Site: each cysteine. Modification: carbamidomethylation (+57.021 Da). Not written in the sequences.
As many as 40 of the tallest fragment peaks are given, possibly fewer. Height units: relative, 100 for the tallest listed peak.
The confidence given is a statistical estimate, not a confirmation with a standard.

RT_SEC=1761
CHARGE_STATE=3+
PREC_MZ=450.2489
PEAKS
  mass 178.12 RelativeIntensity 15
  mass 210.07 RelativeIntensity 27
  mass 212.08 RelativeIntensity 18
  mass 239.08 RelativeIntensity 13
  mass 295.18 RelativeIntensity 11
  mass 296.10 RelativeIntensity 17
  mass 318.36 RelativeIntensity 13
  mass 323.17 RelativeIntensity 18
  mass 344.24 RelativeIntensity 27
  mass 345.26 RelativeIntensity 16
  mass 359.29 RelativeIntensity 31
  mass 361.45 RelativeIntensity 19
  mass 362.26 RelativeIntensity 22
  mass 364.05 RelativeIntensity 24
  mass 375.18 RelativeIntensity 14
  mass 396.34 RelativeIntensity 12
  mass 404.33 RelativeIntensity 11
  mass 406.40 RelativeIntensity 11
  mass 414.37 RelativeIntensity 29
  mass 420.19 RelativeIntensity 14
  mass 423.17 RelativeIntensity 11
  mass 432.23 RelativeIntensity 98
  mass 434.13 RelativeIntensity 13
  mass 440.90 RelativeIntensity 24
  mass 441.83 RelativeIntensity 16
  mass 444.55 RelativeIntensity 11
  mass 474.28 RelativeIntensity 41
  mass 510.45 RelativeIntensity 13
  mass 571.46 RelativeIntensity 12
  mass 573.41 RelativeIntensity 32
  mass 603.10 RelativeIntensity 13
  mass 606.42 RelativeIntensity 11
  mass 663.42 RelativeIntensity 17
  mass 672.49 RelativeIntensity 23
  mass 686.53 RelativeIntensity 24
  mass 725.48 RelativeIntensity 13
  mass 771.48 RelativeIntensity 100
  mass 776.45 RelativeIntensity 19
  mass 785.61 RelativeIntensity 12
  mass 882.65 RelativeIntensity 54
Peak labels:
359.29	y3
474.28	y4
573.41	y5
686.53	y6
785.61	y7
882.65	y8
510.45	y9²⁺
603.10	y11²⁺
663.42	b7
776.45	b8
444.55	precursor-H2O³⁺
Match: GSANHPVLVDLAR
Match confidence: 99%
Not ruled out: none found
Molecular formula: C58H97N19O18 | Theoretical neutral mass: 1347.7259 Da | Error: -0.8 ppm | Cleavages seen: 8 of 12 | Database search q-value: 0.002 | Neutral mass: 1347.725 Da | Order not shown by the fragments: G1-S2, A3-N4, L11-R13

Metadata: Experimental condition: run type: fraction series; organism: Candidatus Nanohaloarchaeum antarcticus with Halorubrum lacusprofundi (enrichment co-culture); material: cells (whole cell protein extract); extract: SDS-PAGE gel slice, in-gel trypsin digest; fraction: gel slice above 315 kDa. Enzyme used for proteolysis: trypsin. These spectra were measured on Orbitrap Fusion Lumos. Fragment tolerance: 0.5 m/z.